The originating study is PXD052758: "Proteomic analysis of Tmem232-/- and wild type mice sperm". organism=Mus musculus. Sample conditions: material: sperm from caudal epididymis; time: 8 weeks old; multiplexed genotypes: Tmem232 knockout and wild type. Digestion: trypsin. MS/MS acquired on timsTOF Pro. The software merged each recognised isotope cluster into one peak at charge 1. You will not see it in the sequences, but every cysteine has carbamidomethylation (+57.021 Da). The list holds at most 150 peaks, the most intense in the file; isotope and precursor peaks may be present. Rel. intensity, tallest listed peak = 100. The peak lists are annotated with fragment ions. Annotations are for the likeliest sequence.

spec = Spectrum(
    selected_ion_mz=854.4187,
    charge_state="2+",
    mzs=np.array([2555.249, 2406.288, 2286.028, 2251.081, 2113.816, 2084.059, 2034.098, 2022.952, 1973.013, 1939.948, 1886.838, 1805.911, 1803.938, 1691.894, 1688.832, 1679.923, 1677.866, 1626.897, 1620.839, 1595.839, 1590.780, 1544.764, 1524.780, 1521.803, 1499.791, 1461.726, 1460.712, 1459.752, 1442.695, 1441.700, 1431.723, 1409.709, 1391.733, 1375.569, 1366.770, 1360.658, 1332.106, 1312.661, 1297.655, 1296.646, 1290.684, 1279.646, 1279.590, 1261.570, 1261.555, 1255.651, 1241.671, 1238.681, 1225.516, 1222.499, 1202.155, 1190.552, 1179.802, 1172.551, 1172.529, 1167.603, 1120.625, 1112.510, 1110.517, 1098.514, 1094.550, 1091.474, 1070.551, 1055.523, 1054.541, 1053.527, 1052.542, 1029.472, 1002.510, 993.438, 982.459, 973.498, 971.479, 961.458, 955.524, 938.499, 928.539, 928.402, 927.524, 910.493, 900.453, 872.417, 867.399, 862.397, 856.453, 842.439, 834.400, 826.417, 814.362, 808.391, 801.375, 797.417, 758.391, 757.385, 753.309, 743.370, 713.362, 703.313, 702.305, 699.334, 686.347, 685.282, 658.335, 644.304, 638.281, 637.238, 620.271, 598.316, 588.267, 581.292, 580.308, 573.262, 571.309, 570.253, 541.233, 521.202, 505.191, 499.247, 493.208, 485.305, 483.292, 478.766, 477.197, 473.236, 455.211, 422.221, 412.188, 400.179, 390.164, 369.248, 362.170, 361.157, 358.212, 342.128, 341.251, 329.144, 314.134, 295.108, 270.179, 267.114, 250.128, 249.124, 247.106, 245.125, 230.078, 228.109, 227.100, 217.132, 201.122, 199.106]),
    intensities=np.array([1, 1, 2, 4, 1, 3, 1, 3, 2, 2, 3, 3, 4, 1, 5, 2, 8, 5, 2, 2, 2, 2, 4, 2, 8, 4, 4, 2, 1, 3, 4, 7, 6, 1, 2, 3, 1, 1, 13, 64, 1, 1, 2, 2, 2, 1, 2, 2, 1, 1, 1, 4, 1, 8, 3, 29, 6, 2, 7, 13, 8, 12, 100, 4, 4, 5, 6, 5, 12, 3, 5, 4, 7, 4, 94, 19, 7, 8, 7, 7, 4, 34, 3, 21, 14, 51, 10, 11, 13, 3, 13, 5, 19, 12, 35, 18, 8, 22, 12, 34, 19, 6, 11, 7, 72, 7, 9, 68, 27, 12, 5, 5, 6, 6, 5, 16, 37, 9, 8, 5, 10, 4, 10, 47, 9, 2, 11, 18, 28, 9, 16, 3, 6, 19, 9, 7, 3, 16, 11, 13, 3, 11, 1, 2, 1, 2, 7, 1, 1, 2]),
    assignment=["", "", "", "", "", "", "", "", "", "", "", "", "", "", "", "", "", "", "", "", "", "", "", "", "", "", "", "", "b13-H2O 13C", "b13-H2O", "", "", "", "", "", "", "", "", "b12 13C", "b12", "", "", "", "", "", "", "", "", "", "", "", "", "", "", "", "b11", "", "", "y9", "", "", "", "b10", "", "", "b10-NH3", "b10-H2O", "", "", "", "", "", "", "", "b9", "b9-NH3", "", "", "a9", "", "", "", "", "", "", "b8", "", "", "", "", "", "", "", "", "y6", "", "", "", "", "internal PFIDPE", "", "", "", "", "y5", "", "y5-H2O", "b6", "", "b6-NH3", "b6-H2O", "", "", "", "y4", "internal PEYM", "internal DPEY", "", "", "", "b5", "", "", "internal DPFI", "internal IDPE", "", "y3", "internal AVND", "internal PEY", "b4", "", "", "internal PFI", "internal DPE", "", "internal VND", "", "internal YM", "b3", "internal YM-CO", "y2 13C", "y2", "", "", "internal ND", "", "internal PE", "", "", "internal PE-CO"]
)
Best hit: VVAVNDPFIDPEYMV
Confidence in the match: 99%
Modified residues: none
Chemical formula: C79H118N16O24S
Calculated mass: 1706.8226 Da
Precursor error: +0.2 ppm
Share of listed intensity explained: 59%
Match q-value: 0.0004
From protein: Glyceraldehyde-3-phosphate dehydrogenase, testis-specific (Gapdhs, Q64467)
Residues: 133-147
Precursor neutral mass: 1706.823 Da
Cleavage: one end was not made by the enzyme
Order not fixed by the main ion series: V1-A3, P7-F8, M14-V15